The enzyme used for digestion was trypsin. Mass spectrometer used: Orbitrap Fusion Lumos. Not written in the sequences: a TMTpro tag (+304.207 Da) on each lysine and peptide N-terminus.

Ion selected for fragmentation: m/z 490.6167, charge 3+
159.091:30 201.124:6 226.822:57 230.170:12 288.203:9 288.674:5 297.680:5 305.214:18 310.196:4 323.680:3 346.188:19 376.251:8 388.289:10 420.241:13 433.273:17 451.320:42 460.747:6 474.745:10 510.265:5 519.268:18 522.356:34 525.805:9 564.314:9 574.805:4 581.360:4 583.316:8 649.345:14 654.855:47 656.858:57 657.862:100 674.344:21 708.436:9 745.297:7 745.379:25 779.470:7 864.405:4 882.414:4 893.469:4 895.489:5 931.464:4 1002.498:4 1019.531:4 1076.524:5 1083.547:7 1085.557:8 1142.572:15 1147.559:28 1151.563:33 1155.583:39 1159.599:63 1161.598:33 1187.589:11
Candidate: DRDAWAK
Certainty: firm
PTMs: only the fixed ones
Elemental formula: C53[13C]14H106N14[15N]4O18
Share of listed intensity explained: 28%
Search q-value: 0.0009
Precursor neutral mass: 1468.828 Da
Residues whose order the peaks leave open: none
Annotation: y1 = 451.320, y2 = 522.356, imm(W) = 159.091, b4-NH3 = 745.379, b3-NH3 = 674.344, b3++ = 346.188, cleaved tag = 305.214, b1 = 420.241, b5++ = 474.745, y6++ = 525.805, y3 = 708.436, y4 = 779.470, b6++ = 510.265, b2++ = 288.674, b6-NH3 = 1002.498, b5-NH3 = 931.464, b6 = 1019.531